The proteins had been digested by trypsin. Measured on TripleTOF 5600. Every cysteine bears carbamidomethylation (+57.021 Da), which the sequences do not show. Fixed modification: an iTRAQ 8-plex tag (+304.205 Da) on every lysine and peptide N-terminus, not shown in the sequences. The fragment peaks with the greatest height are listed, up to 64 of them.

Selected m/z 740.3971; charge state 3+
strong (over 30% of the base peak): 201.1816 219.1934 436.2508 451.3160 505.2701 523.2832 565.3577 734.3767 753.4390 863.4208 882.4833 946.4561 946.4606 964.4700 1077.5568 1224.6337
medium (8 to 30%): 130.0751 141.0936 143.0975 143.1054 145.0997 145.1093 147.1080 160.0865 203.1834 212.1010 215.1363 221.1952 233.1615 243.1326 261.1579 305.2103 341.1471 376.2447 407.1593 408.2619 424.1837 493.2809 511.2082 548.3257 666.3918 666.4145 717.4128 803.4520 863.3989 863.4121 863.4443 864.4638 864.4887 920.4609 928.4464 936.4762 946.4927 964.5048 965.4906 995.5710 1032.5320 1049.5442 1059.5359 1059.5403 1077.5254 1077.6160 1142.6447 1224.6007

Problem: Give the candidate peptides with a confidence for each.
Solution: MSPNETLFLESTNK (prob. 99%)

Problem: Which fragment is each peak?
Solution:
internal-PN: 212.1010
internal-LE: 243.1326
internal-LF: 261.1579
whole tag: 305.2103
internal-PNE: 341.1471
a1: 408.2619
b1: 436.2508
y1: 451.3160
b2-H2O: 505.2701
b2: 523.2832
y2-NH3: 548.3257
y2: 565.3577
y3: 666.4145
b4: 734.3767
y4: 753.4390
b5: 863.4208
y5-H2O: 864.4638
y5: 882.4833
a6: 936.4762
b6-H2O: 946.4606
b6: 964.4700
y6: 995.5710
b7-H2O: 1059.5403
b7: 1077.5568
y7: 1142.6447
b8: 1224.6337

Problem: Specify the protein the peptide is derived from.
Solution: Ras-related GTP-binding protein C (Rragc, Q99K70), residues 84 to 97.

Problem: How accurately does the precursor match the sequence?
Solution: Error in ppm: -3.2 (calculated m/z 740.3994).